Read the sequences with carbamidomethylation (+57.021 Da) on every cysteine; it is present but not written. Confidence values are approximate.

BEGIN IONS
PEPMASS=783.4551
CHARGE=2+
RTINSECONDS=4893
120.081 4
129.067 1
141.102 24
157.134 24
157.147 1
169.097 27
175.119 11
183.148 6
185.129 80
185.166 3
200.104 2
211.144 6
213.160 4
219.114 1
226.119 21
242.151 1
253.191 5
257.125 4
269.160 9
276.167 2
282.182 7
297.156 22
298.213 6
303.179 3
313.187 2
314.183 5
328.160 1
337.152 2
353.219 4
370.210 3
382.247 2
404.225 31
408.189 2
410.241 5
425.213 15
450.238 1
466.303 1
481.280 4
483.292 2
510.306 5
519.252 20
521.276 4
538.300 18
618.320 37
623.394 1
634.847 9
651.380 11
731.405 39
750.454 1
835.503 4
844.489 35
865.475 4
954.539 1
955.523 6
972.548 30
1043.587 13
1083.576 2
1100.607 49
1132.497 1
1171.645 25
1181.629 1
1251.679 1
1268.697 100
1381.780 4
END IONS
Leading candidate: IALPAGAQLIVDTQR, probability 75% / LALPAGAQLIVDTQR, probability 25%
Assigned peaks (first sequence):
  175.119 y1+
  303.179 y2+
  404.225 y3+
  519.252 y4+
  618.320 y5+
  731.405 y6+
  844.489 y7+
  972.548 y8+
  1043.587 y9+
  1100.607 y10+
  1171.645 y11+
  1268.697 y12+
  634.847 y12++
  1381.780 y13+
  185.129 b2+
  298.213 b3+
  466.303 b5+
  835.503 b9+
  954.539 y8-H2O+
  955.523 y8-NH3+
  1083.576 y10-NH3+
  1251.679 y12-NH3+
  157.134 a2+
  129.067 internal AG
  141.102 internal PA-CO
  169.097 internal PA
  183.148 internal LP-CO
  185.166 internal IV-CO
  200.104 internal AQ
  211.144 internal LP
  213.160 internal IV
  226.119 internal PAG
  242.151 internal QL
  257.125 internal GAQ
  282.182 internal ALP
  297.156 internal PAGA
  313.187 internal AQL
  328.160 internal AGAQ
  353.219 internal ALPA
  370.210 internal GAQL
  425.213 internal PAGAQ
  538.300 internal PAGAQL

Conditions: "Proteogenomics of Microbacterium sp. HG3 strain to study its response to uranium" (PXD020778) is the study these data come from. The origin of the sample is Microbacterium sp. Experimental condition: strain: HG3. The proteins were cleaved with trypsin. Instrument = Q Exactive HF.